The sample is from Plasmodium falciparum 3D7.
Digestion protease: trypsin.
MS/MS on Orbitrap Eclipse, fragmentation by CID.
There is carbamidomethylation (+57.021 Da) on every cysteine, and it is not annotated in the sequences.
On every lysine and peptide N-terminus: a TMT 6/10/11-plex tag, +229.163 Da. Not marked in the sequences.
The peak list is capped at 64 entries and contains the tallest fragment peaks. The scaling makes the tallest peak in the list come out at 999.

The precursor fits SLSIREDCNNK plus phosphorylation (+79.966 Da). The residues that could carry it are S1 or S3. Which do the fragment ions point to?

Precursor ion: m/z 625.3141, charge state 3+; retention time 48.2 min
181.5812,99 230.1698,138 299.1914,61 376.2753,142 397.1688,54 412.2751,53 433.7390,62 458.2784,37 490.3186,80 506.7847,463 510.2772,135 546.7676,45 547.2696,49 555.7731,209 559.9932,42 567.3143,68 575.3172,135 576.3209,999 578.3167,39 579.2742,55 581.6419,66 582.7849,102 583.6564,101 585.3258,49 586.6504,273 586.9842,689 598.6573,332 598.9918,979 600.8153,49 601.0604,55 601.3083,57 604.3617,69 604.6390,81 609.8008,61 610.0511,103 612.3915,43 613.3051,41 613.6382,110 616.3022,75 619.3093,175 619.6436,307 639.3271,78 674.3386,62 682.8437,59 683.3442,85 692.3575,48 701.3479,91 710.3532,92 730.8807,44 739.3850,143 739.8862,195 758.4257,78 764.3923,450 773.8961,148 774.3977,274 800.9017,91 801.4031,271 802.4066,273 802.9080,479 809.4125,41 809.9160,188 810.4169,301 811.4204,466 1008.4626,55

Compatible with b1 at 397.1688, y9(2+) at 682.8437 and y10(2+) at 739.3850: S1. Not compatible: S3. Result: site S1, S[Phospho]LSIREDCNNK.

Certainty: very high
Annotation:
230.1698 → cleaved tag
376.2753 → y1
397.1688 → b1
412.2751 → b2-98
433.7390 → b5(2+)
490.3186 → y2
506.7847 → b7-98(2+)
546.7676 → b7-18(2+)
547.2696 → b7-18(2+) iso1
555.7731 → b7(2+)
579.2742 → b3-18
582.7849 → y7(2+)
604.3617 → y3
612.3915 → b4-98
619.3093 → p-18(3+)
619.6436 → p-17(3+)
639.3271 → y8(2+)
682.8437 → y9(2+)
683.3442 → y9(2+) iso1
692.3575 → b4-18
739.3850 → y10(2+)
739.8862 → y10(2+) iso1
764.3923 → y4
1008.4626 → y6